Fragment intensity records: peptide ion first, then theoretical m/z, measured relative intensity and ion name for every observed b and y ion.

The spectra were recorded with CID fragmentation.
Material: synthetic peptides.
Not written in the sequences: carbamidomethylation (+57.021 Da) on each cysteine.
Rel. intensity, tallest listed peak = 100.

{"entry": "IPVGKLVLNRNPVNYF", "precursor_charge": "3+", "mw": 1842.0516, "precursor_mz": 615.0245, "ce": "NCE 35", "ions": [[211.144, 3, "b2+"], [310.213, 1, "b3+"], [329.150, 23, "y2+"], [410.786, 2, "b8++"], [443.193, 9, "y3+"], [467.808, 8, "b9++"], [545.858, 8, "b10++"], [568.796, 2, "y9++"], [602.880, 9, "b11++"], [639.314, 8, "y5+"], [651.406, 5, "b12++"], [700.940, 95, "b13++"], [707.481, 2, "b7+"], [753.357, 3, "y6+"], [757.962, 100, "b14++"], [767.430, 10, "y13++"], [816.965, 26, "y14++"], [820.565, 2, "b8+"], [839.494, 83, "b15++"], [865.491, 47, "y15++"], [1023.501, 1, "y8+"]]}

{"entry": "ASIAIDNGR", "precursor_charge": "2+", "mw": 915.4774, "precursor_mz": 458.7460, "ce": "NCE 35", "ions": [[159.076, 3, "b2+"], [175.119, 4, "y1+"], [232.140, 4, "y2+"], [272.160, 20, "b3+"], [287.651, 2, "y5++"], [343.198, 55, "b4+"], [346.183, 46, "y3+"], [379.711, 67, "y7++"], [423.227, 6, "y8++"], [571.309, 6, "b6+"], [574.294, 100, "y5+"], [645.331, 93, "y6+"], [685.352, 2, "b7+"], [758.416, 10, "y7+"]]}

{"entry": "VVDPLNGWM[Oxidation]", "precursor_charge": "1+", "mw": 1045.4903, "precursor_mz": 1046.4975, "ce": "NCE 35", "ions": [[352.133, 1, "y2+"], [523.197, 16, "y4+"], [524.308, 3, "b5+"], [636.281, 2, "y5+"], [638.351, 19, "b6+"], [695.372, 12, "b7+"], [733.334, 100, "y6+"], [848.361, 47, "y7+"], [881.452, 97, "b8+"], [947.429, 2, "y8+"]]}

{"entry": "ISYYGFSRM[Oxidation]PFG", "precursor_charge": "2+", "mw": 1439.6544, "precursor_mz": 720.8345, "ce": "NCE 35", "ions": [[223.108, 4, "y2+"], [320.160, 43, "y3+"], [355.668, 3, "y6++"], [364.187, 11, "b3+"], [457.713, 3, "y8++"], [467.196, 20, "y4+"], [487.740, 4, "b8++"], [527.250, 12, "b4+"], [539.245, 18, "y9++"], [561.258, 15, "b9++"], [584.271, 9, "b5+"], [609.784, 20, "b10++"], [620.776, 46, "y10++"], [623.297, 34, "y5+"], [664.292, 22, "y11++"], [683.318, 86, "b11++"], [710.329, 41, "y6+"], [731.340, 3, "b6+"], [818.372, 5, "b7+"], [857.397, 32, "y7+"], [914.419, 99, "y8+"], [974.473, 30, "b8+"], [1077.482, 38, "y9+"], [1121.508, 100, "b9+"], [1240.546, 7, "y10+"], [1327.578, 3, "y11+"]]}

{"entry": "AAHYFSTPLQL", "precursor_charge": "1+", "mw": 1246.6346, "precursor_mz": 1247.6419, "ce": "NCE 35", "ions": [[443.204, 8, "b4+"], [470.297, 8, "y4+"], [571.345, 6, "y5+"], [590.272, 38, "b5+"], [658.377, 1, "y6+"], [677.304, 13, "b6+"], [778.352, 77, "b7+"], [805.445, 7, "y7+"], [875.405, 1, "b8+"], [968.509, 13, "y8+"], [988.489, 29, "b9+"], [1105.568, 46, "y9+"], [1116.547, 100, "b10+"], [1176.605, 1, "y10+"]]}